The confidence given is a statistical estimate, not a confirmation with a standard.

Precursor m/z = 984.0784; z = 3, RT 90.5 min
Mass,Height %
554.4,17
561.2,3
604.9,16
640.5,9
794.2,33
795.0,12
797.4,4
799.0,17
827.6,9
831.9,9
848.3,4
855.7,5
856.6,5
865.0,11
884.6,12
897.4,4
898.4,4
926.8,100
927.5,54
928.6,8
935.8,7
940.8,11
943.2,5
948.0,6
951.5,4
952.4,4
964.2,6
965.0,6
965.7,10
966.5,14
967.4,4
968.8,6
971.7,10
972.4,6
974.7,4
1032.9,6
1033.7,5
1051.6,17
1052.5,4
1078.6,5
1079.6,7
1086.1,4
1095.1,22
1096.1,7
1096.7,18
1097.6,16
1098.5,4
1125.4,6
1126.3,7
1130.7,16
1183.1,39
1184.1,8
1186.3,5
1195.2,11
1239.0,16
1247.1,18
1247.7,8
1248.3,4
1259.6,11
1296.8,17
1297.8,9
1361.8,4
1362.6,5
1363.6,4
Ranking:
  [+57.0215]-SSSQEEASC[+57.0215]C[+57.0215]GGGPGYATPLDAMNHGPR	30%
Neutral mass: 2949.213 Da
Labelled peaks: 554.4 [y10 2+], 604.9 [y11 2+], 640.5 [y12 2+], 799.0 [y15 2+], 827.6 [y16 2+ or b16-H2O 2+], 884.6 [y18 2+], 897.4 [y8], 1183.1 [b10], 1184.1 [b10 M+1]

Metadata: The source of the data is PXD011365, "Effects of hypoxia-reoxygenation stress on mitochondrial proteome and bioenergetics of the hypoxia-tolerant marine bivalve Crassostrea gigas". Source organism: Magallana gigas. Sample details: material: gill mitochondria; extract: phosphoprotein-enriched mitochondrial proteins. Peptides were produced with trypsin as the protease. Fragmentation mode: CID. Low-resolution MS/MS; allow 0.5 m/z on fragment masses.